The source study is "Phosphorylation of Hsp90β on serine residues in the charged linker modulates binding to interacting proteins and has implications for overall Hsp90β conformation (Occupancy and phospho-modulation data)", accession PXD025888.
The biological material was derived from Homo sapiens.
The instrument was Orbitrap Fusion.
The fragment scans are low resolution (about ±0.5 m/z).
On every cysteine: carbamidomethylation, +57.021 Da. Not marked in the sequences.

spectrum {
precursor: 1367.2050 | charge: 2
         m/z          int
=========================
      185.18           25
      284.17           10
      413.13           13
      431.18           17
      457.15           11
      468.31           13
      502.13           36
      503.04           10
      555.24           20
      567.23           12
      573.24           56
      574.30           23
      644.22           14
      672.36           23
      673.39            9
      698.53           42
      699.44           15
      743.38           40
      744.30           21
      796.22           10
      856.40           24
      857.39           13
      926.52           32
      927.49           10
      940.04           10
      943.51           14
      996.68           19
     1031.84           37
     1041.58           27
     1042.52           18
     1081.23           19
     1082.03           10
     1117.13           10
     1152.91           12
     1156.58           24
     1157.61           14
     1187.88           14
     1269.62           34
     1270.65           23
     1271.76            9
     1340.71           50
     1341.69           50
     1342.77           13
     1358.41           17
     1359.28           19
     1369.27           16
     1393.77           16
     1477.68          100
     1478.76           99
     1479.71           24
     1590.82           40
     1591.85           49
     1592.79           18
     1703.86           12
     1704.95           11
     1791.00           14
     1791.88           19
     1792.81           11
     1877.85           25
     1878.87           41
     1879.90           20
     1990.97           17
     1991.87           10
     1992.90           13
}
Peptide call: DDEAAAVALSSLIHALDDLDMVAIVR[Label:13C(6)15N(4)]
Est. probability: 99%
Close rivals: nothing close
PTMs: a heavy SILAC label on R26; Elemental formula: C111[13C]6H195N27[15N]4O41S; Organism: Homo sapiens; Measured neutral mass: 2732.395 Da
Fragment ions:
m/z 185.18: y1
m/z 284.17: y2
m/z 413.13: b4-H2O
m/z 431.18: b4
m/z 468.31: y4
m/z 502.13: b5
m/z 503.04: b5 13C
m/z 555.24: b6-H2O
m/z 573.24: b6
m/z 574.30: b6 13C
m/z 644.22: a7
m/z 672.36: b7
m/z 673.39: b7 13C
m/z 698.53: y6
m/z 699.44: y6 13C
m/z 743.38: b8
m/z 744.30: b8 13C
m/z 796.22: y14++
m/z 856.40: b9
m/z 857.39: b9 13C
m/z 926.52: y8
m/z 927.49: y8 13C
m/z 943.51: b10
m/z 1031.84: y19++
m/z 1041.58: y9
m/z 1042.52: y9 13C
m/z 1081.23: y20++
m/z 1156.58: y10
m/z 1157.61: y10 13C
m/z 1187.88: y23++
m/z 1269.62: y11
m/z 1270.65: y11 13C
m/z 1340.71: y12
m/z 1341.69: y12 13C
m/z 1358.41: parent-H2O++
m/z 1393.77: b14
m/z 1477.68: y13
m/z 1478.76: y13 13C
m/z 1590.82: y14
m/z 1591.85: y14 13C
m/z 1703.86: y15
m/z 1704.95: y15 13C
m/z 1791.00: y16
m/z 1791.88: y16 13C
m/z 1990.97: y18
m/z 1991.87: y18 13C